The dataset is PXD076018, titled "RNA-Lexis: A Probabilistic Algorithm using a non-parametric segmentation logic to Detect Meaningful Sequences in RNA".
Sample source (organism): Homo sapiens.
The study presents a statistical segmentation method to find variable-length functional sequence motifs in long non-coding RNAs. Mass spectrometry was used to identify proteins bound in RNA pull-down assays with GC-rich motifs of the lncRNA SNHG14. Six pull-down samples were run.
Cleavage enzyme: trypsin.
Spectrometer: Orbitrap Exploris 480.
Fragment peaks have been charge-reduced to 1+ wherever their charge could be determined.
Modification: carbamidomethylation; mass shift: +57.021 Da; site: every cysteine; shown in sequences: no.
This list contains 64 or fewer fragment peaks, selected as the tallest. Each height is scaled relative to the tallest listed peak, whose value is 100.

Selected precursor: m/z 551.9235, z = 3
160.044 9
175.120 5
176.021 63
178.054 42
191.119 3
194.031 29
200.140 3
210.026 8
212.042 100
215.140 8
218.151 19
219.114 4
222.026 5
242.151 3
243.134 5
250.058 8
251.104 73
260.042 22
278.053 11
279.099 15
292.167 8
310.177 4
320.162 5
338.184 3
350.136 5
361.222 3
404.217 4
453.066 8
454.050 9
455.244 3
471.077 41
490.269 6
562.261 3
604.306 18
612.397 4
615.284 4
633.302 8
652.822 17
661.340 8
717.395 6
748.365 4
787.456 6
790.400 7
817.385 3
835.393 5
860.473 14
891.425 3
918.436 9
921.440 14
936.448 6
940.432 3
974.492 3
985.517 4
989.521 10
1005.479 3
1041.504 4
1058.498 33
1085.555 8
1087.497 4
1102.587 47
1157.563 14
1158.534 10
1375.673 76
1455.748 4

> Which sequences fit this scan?
DYAFVHMEKEADAK
Chance of being right: 99%
Alternatives: none close

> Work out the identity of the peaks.
| m/z | ion |
|---|---|
| 218.15 | y2 |
| 404.22 | y4 |
| 790.40 | y7 |
| 921.44 | y8 |
| 1058.50 | y9 |
| 1157.56 | y10 |
| 652.82 | y11++ |
| 1375.67 | y12 |
| 279.10 | b2 |
| 350.14 | b3 |
| 200.14 | y2-H2O |
| 251.10 | a2 |
| 455.24 | internal AFVH |